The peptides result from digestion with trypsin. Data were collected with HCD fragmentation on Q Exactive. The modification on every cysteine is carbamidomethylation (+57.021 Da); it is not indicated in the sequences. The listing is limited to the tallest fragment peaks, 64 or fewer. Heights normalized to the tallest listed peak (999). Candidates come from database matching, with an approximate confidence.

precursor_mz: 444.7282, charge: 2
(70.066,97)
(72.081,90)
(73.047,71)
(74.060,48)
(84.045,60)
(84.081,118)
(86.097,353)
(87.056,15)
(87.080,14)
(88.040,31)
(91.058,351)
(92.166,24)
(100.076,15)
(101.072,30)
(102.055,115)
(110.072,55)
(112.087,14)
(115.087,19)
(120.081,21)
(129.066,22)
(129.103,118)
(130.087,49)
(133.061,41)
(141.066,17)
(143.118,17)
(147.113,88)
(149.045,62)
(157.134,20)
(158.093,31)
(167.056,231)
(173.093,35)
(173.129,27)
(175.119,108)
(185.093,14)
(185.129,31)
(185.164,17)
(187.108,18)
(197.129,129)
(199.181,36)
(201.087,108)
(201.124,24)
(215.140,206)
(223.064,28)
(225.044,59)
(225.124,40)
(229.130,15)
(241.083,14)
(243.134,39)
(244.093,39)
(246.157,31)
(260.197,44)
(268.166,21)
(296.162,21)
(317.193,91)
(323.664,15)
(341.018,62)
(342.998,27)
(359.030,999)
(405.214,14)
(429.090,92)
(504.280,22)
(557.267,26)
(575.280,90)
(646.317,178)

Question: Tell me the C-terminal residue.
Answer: Arginine [R].

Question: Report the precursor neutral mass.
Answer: The neutral mass is 887.442 Da, from (m/z − 1.00728) × 2.

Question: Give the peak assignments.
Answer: y1 (175.12) | y2 (246.16) | y3 (317.19) | y5 (575.28) | y6 (646.32) | y6^2 (323.66) | b2 (243.13) | y1-NH3 (158.09) | y2-NH3 (229.13) | y5-H2O (557.27) | b2-H2O (225.12) | b3-H2O (296.16) | a1 (102.06) | a2 (215.14) | imm E-H2O (84.05) | imm L/I (86.10) | imm R-NH3 (112.09)

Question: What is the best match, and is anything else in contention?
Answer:
* ELAEEAAR (confidence 98%)

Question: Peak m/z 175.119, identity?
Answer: mz=175.119; ion=y1; description=the last residue (R), charge 1+

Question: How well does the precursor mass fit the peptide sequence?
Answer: Error +7.9 ppm vs. calculated m/z 444.7247.